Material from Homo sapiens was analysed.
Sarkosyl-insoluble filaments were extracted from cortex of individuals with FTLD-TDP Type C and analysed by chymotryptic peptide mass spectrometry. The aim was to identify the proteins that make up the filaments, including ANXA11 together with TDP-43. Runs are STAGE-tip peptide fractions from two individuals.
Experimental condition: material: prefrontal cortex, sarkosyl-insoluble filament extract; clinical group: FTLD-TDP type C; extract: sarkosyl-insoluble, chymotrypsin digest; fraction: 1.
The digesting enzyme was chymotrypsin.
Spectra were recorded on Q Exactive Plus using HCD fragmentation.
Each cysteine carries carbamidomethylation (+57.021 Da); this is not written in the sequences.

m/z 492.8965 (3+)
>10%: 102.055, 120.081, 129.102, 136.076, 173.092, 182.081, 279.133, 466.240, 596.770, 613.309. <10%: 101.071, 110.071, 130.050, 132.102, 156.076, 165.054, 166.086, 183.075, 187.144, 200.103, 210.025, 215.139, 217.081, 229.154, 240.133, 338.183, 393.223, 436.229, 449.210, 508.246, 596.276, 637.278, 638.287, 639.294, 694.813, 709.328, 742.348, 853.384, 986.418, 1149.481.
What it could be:
* AQKYDEEFQRY [0.99]
Elemental formula: C66H93N17O22; Precursor mass error: -0.3 ppm; Matched intensity: 42%; Measured neutral mass: 1475.668 Da; Order not fixed by the main ion series: A1-Q2, D5-E6
Ions assigned:
y1	182.081
y2	338.183
y3	466.240
y4	613.309
y5	742.348
y7	986.418
y8	1149.481
y9++	639.294
b2	200.103
y3-NH3	449.210
y4-NH3	596.276
y6-H2O	853.384
y10-NH3++	694.813
b2-NH3	183.075
imm. Q	101.071
imm. E	102.055
imm. F	120.081
imm. Y	136.076